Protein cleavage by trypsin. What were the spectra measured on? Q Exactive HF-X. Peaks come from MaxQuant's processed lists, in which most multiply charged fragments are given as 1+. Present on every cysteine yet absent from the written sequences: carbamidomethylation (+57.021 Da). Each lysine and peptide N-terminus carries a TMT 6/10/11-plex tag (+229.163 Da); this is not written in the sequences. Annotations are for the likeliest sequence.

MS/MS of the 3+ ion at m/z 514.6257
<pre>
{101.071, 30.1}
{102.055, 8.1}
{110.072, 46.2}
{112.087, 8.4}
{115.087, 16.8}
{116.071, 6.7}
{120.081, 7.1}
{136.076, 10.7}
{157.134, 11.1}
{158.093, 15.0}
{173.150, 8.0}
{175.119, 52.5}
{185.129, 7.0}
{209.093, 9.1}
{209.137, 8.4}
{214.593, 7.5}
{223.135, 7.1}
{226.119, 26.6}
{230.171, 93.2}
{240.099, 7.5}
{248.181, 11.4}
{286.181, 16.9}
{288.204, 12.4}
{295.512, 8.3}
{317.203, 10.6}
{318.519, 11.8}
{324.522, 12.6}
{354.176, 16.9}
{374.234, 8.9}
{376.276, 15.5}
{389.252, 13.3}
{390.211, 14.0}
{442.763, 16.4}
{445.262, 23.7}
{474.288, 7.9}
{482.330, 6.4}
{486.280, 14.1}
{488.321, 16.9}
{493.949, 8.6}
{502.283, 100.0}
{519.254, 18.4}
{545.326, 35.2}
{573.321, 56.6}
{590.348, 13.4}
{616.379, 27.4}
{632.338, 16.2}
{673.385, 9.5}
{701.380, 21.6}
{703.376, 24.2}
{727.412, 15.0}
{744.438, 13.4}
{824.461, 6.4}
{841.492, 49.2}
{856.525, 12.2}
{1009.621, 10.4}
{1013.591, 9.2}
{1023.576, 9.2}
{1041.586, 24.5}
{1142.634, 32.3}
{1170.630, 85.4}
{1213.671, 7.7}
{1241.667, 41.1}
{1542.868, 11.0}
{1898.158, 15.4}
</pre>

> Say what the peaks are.
175.119 [y1], 288.204 [y2], 389.252 [y3], 488.321 [y4], 616.379 [y5], 744.438 [y6], 841.492 [y7], 317.203 [b1], 445.262 [b2], 502.283 [b3], 573.321 [b4], 701.380 [b5], 158.093 [y1-17], 727.412 [y6-17], 824.461 [y7-17], 474.288 [a3], 545.326 [a4], 673.385 [a5], 354.176 [int QPQ], 101.071 [Q immonium], 112.087 [R-17 immonium], 230.171 [whole tag]

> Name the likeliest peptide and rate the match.
SQGAQPQQVTLR
Match confidence: confident, 99%

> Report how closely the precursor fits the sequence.
m/z (calc) = 514.6248; error = +1.8 ppm.